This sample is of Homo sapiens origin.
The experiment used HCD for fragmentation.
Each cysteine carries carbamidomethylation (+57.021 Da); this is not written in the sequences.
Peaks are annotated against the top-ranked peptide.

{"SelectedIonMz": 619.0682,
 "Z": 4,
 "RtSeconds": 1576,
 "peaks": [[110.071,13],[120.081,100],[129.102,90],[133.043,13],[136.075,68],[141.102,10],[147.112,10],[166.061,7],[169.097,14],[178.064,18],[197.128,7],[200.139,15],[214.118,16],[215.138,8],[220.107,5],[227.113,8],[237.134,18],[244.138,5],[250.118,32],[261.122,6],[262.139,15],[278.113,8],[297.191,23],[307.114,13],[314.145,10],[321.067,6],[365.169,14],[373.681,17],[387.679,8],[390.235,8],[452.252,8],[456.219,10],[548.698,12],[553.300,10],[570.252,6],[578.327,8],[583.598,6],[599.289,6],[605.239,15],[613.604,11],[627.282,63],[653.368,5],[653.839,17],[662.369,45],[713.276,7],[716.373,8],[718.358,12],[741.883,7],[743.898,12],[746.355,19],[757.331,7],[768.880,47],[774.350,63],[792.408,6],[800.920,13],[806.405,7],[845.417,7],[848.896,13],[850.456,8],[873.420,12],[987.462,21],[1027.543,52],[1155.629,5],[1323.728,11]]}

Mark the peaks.
147.11 is y1 | 262.14 is y2 | 390.24 is y3 | 553.30 is y4 | 1027.54 is y8 | 1155.63 is y9 | 578.33 is y9 2+ | 1323.73 is y11 | 662.37 is y11 2+ | 743.90 is y12 2+ | 800.92 is y13 2+ | 850.46 is y14 2+ | 244.14 is b2 | 456.22 is b4 | 627.28 is b6 | 314.15 is b6 2+ | 774.35 is b7 | 387.68 is b7 2+ | 873.42 is b8 | 987.46 is b9 | 129.10 is y1-H2O | 653.37 is y11-H2O 2+ | 792.41 is y13-NH3 2+ | 227.11 is b2-NH3 | 757.33 is b7-NH3 | 599.29 is a6 | 746.36 is a7 | 141.10 is int PA-CO | 169.10 is int PA | 197.13 is int TL-H2O | 200.14 is int AK | 214.12 is int VN | 215.14 is int TL | 250.12 is int NY-CO | 261.12 is int YP | 278.11 is int NY | 297.19 is int PAK | 570.25 is int YYKD | 120.08 is F immonium | 136.08 is Y immonium

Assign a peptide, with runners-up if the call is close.
SRPDNGFVNYPAKPTLYYKDK
Confidence in the match: 99%
Runners-up: none